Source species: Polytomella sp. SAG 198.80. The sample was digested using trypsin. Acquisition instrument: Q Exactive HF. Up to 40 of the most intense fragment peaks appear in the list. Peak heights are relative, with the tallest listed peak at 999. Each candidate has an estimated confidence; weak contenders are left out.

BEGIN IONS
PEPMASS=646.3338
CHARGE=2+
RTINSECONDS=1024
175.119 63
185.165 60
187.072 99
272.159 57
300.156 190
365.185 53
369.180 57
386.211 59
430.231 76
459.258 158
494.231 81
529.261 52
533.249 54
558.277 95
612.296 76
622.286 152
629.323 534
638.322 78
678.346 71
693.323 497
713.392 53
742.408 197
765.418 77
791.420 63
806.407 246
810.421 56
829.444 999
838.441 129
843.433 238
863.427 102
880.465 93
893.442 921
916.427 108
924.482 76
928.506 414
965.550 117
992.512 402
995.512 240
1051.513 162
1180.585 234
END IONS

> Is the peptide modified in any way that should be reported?
Yes. The peptide carries the following: oxidation on M10.

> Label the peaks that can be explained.
187.072 b2+
272.159 a3+
300.156 b3+
365.185 y3+
430.231 y4-CH4SO+
494.231 y4+
622.286 y5+
629.323 y6-CH4SO+
693.323 y6+
742.408 y7-CH4SO+
806.407 y7+
829.444 y8-CH4SO+
893.442 y8+
928.506 y9-CH4SO+
992.512 y9+

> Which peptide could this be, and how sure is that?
{"GEIVSIAQEM(ox)AK": 0.99}

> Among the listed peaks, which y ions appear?
y3, y4, y5, y6, y7, y8 and y9.

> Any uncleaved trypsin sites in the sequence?
None.

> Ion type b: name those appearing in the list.
b2 and b3.